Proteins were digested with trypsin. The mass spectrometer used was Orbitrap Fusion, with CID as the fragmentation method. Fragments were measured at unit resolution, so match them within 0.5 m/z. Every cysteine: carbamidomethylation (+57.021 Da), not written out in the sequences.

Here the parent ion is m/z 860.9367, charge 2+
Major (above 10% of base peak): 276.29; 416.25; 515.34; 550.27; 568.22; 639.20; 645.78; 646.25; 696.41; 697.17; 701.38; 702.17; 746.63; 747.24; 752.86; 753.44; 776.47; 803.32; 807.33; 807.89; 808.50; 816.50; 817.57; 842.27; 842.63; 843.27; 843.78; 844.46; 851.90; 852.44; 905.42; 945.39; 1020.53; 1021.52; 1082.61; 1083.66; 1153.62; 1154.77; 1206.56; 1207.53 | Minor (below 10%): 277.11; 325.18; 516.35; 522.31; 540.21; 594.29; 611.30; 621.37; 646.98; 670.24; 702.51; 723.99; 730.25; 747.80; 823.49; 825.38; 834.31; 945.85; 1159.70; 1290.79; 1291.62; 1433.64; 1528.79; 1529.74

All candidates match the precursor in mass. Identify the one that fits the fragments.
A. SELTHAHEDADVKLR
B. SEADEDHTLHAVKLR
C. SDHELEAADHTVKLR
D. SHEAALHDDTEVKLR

A (SELTHAHEDADVKLR). Matches (b and y ions) = 18 for A, 8 for B, 6 for C and 6 for D.

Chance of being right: 0.99
Annotation: {"416.25": "y(3)", "515.34": "y(4)", "516.35": "y(4) 13C", "540.21": "a(5)", "550.27": "b(5)-H2O", "568.22": "b(5)", "611.30": "a(6)", "621.37": "b(6)-H2O", "639.20": "b(6)", "645.78": "y(11)(2+)", "696.41": "y(12)(2+)", "701.38": "y(6)", "752.86": "y(13)(2+)", "776.47": "b(7)", "808.50": "y(14)-H2O(2+)", "816.50": "y(7)", "851.90": "precursor-H2O(2+)", "905.42": "b(8)", "945.39": "y(8)", "1020.53": "b(9)", "1021.52": "b(9) 13C", "1082.61": "y(9)", "1083.66": "y(9) 13C", "1153.62": "y(10)", "1154.77": "y(10) 13C", "1206.56": "b(11)", "1207.53": "b(11) 13C", "1290.79": "y(11)", "1291.62": "y(11) 13C", "1433.64": "b(13)", "1528.79": "b(14)-H2O"}